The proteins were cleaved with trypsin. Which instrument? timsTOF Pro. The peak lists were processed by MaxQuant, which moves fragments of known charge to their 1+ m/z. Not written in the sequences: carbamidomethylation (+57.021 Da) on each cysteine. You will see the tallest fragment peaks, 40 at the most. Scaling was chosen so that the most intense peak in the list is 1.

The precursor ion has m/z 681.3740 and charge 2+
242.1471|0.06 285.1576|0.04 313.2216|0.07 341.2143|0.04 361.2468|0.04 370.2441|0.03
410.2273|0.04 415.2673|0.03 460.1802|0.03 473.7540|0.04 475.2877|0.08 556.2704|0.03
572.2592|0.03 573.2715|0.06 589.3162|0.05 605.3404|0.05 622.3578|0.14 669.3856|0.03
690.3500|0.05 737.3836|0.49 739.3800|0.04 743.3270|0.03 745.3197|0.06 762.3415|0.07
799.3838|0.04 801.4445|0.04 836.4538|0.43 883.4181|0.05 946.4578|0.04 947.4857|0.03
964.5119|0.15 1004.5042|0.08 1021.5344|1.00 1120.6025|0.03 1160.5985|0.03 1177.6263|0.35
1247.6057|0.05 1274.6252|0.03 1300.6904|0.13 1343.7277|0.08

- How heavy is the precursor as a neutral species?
  Neutral mass = 2 × (m/z − 1.00728) = 1360.733 Da.

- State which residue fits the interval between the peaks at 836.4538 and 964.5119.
  Delta = 128.0581; match: glutamine (Q) (residue mass 128.0586).

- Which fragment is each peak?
  y3 361.2468; y4 475.2877; y5 622.3578; y6 737.3836; y7 836.4538; y8 964.5119; y9 1021.5344; y10 1120.6025; y11 1177.6263; y11++ 589.3162; y8-NH3 947.4857; y8-H2O++ 473.7540; y9-NH3 1004.5042; y11-NH3 1160.5985; int(VGQ) 285.1576

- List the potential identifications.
  AIGVGQVDFNTLK (0.99)